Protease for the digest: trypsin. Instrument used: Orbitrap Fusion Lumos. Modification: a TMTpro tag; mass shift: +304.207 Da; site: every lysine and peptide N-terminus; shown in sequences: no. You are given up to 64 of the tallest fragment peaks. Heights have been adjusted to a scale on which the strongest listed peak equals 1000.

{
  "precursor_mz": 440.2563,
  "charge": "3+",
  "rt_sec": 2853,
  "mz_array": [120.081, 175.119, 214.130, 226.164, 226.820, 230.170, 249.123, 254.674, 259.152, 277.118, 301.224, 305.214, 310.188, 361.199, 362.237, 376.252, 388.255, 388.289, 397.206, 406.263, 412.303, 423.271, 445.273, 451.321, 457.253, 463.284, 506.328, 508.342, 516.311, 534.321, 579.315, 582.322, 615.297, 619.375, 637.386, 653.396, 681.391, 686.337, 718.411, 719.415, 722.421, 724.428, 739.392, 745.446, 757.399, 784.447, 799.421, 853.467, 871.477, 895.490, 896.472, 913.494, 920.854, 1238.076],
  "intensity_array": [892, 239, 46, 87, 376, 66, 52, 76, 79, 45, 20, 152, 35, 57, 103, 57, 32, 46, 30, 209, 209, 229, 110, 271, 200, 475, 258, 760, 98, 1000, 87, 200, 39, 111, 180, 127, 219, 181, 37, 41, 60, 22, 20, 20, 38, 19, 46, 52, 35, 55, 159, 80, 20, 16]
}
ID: TPIADRWR (0.95)
Calculated monoisotopic mass: 1317.7478 Da
Intensity explained: 19%
Bond coverage: 4 of 7
Precursor neutral mass: 1317.747 Da
Fragment ions: 175.119 y1 +R, 361.199 y2 +W, 259.152 y3++ +R, 913.494 y7, 457.253 y7++, 406.263 b1 +T, 615.297 y4-NH3, 686.337 y5-NH3, 799.421 y6-NH3, 895.490 y7-H2O, 896.472 y7-NH3, 784.447 b5-H2O, 305.214 intact tag